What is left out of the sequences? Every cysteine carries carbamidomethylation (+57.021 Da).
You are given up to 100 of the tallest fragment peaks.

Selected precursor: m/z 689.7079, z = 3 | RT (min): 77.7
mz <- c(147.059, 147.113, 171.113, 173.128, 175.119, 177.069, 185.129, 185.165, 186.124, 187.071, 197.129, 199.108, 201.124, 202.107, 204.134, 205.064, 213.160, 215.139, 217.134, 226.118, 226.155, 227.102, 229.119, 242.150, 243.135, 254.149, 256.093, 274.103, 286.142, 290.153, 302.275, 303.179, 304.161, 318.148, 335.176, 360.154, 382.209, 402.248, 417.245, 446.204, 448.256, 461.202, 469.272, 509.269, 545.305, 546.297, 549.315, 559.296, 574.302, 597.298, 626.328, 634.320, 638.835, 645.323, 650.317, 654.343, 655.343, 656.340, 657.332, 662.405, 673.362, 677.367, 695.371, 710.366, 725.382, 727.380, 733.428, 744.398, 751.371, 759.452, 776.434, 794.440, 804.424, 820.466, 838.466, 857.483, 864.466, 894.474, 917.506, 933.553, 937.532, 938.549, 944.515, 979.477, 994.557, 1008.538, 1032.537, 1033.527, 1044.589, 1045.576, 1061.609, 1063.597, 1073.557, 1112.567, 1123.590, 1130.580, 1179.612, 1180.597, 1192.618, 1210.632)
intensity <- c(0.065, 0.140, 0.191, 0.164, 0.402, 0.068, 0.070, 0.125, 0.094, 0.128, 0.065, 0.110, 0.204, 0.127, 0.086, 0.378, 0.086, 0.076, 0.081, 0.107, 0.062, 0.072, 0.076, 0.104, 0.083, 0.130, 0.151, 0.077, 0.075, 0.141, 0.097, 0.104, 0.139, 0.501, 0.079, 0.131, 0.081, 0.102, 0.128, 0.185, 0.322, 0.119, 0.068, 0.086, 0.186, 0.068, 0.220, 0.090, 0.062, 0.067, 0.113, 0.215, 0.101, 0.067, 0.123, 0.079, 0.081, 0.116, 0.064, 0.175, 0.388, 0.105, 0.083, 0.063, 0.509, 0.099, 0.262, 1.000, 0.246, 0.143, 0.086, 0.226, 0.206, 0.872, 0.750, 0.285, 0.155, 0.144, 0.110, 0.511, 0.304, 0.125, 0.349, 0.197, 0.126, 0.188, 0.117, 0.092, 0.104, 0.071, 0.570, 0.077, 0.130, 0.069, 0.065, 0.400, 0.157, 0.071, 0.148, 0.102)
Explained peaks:
m/z 175.119: y1 +R
m/z 304.161: y2 +E
m/z 417.245: y3 +L
m/z 545.305: y4 +Q
m/z 673.362: y5 +Q
m/z 744.398: y6 +A
m/z 857.483: y7 +I
m/z 944.515: y8 +S
m/z 1073.557: y9 +E
m/z 1130.580: y10 +G
m/z 226.155: b2 +KP
m/z 654.343: b6
m/z 725.382: b7 +A
m/z 838.466: b8 +L
m/z 937.532: b9 +V
m/z 469.272: b9^2
m/z 994.557: b10 +G
m/z 1123.590: b11 +E
m/z 1210.632: b12 +S
m/z 656.340: y5-17
m/z 1112.567: y10-18
m/z 1192.618: b12-18
m/z 256.093: GES-18 internal
m/z 274.103: GES internal
Best hit: KPELDAALVGESIAQQLER (99%)
Modifications: none; Molecular formula: C89H151N25O31; Theoretical neutral mass: 2066.1008 Da; Precursor error: +0.5 ppm; Explained intensity: 35%; Backbone bonds with an ion: 14 of 18; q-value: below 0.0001; Neutral mass: 2066.102 Da; Residues the ladder does not order: K1-P2, E3-A6

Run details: Proteolysis was carried out with trypsin. Which instrument and fragmentation? Q Exactive HF-X and HCD.